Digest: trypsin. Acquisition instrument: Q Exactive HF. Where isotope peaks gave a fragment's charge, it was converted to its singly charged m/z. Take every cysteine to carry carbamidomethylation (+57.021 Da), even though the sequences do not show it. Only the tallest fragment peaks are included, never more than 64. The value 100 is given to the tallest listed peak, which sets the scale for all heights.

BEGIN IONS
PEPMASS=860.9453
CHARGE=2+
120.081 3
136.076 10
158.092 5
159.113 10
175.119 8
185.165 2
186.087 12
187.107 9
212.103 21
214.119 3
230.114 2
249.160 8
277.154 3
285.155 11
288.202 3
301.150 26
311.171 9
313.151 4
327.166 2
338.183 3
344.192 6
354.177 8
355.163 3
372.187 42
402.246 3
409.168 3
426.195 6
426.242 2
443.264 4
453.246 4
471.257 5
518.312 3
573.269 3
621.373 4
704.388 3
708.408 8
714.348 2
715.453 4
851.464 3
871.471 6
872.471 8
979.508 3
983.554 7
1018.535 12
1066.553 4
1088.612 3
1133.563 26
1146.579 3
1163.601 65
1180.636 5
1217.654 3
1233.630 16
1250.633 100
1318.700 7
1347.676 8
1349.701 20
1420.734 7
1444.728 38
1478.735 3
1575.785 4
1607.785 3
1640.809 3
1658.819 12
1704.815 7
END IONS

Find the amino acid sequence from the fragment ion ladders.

The precursor appears at m/z 860.9453 with charge 2+; its neutral mass is 1719.876 Da.

y ions, from the C-terminus, starting at water plus a proton (19.018):
y1 175.119: +156.101 = R
y2 288.202: +113.083 = L/I
y4 518.312: +230.110 = tentatively E + T, or M + V, order unknown
y5 704.388: +186.076 = W
y6 851.464: +147.076 = F
y7 979.508: +128.044 = Q
y8 1066.553: +87.045 = S
y9 1163.601: +97.048 = P
y10 1250.633: +87.032 = S
y11 1349.701: +99.068 = V
y12 1420.734: +71.033 = A
MH+ exceeds the last y ion by 300.15, corresponding to a stretch of undetermined residues

b series, N-terminal residue first, counted from a proton (1.007):
b2 187.107: +186.100 = tentatively S + V, order unknown
b3 301.150: +114.043 = N
b4 372.187: +71.037 = A
b5 471.257: +99.070 = V

From these steps alone: (186.100 Da)NAVSPSQFW(230.110 Da)LR. L is written for L/I.

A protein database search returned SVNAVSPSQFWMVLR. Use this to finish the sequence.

Gap 186.100 -> SV (186.100)
Gap 230.110 -> MV (230.109)
Calculated mass 1719.877 Da; observed 1719.876 Da.

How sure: 99%
Marked peaks: 120.081 -> Imm-F | 158.092 -> y1-NH3 | 159.113 -> a2 | 175.119 -> y1 | 186.087 -> NA internal | 187.107 -> b2 | 214.119 -> VN internal | 285.155 -> VNA internal | 288.202 -> y2 | 301.150 -> b3 | 313.151 -> PSQ internal | 344.192 -> a4 | 354.177 -> b4-H2O | 355.163 -> b4-NH3 | 372.187 -> b4 | 443.264 -> a5 | 453.246 -> b5-H2O | 471.257 -> b5 | 518.312 -> y4 | 704.388 -> y5 | 851.464 -> y6 | 979.508 -> y7 | 1066.553 -> y8 | 1146.579 -> y9-NH3 | 1163.601 -> y9 | 1250.633 -> y10 | 1349.701 -> y11 | 1420.734 -> y12